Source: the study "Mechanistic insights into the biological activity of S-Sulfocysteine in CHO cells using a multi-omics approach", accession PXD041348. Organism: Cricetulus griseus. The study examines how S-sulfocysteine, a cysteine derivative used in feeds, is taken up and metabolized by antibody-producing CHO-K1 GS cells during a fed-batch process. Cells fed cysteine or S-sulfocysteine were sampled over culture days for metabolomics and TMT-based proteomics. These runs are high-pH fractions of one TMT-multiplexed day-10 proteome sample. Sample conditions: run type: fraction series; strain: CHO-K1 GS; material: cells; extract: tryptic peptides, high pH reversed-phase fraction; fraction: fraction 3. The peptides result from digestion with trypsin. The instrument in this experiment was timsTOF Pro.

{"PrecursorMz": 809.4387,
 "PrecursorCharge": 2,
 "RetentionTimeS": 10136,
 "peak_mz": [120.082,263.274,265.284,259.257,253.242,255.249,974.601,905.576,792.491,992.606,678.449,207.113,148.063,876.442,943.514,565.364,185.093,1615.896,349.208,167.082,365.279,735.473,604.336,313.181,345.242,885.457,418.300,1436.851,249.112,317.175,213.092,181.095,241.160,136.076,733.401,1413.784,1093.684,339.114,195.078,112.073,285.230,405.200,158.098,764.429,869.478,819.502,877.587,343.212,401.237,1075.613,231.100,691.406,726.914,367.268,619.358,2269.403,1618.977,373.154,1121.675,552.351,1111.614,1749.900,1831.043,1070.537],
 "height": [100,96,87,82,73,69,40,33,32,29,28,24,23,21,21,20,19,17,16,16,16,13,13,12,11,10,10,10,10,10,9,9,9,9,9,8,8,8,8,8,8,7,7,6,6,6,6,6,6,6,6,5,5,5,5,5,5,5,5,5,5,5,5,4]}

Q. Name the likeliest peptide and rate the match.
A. {"(+304.21)-LFIGGLSFETTE": 0.99}

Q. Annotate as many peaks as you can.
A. 120.082 imm(F), 148.063 y1, 231.100 y2-H2O, 249.112 y2, 418.300 b1, 565.364 b2, 678.449 b3, 735.473 b4, 792.491 b5, 877.587 a6, 905.576 b6, 974.601 b7-H2O, 992.606 b7, 1121.675 b8-H2O

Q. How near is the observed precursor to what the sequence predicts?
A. The error is +0.4 ppm relative to the theoretical m/z of 809.4384.

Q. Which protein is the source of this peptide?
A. Heterogeneous nuclear ribonucleoproteins A2/B1 (Hnrnpa2b1, A0A8C2MXI6), residues 23 to 34; it is shared, with other genes numbering 1.

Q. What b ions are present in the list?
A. b1, b2, b3, b4, b5, b6 and b7.